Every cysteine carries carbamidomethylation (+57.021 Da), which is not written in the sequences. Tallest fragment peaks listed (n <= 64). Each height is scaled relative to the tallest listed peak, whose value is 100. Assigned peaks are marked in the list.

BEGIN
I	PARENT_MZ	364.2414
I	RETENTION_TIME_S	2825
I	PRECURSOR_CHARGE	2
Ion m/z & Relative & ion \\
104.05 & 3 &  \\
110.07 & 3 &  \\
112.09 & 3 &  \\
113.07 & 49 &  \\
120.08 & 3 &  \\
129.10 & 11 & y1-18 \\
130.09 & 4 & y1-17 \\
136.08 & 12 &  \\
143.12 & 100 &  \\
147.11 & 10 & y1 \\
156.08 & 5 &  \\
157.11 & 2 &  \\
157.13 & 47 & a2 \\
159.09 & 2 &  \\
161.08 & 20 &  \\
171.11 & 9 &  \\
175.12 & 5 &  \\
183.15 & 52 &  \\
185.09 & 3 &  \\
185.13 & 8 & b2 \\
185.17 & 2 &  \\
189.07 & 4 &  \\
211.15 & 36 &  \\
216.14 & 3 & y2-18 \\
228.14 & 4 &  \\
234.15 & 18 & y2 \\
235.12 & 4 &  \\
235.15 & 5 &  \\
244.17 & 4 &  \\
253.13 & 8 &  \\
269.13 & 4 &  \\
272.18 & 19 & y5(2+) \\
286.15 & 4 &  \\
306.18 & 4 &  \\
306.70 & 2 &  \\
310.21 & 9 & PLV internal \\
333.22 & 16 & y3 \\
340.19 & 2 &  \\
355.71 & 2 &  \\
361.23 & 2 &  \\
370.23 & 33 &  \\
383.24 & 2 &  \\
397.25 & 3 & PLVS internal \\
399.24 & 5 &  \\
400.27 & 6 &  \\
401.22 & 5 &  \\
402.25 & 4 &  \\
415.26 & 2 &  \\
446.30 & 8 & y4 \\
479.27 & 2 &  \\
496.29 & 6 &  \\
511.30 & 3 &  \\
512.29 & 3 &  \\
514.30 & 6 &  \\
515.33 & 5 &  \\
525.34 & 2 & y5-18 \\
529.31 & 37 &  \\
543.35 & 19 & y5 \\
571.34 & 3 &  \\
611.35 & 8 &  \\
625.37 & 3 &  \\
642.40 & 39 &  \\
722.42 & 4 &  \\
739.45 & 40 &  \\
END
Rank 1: ALPLVSK
Assignment confidence: 0.99
Modifications: none
Formula: C34H62N8O9
Share of listed intensity explained: 24%
Cleavages seen: 5 of 6
Observed mass: 726.468 Da

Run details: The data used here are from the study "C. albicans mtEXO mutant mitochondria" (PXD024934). Sample from Candida albicans. Protease used: trypsin. Fragmentation: HCD; instrument: LTQ Orbitrap Elite.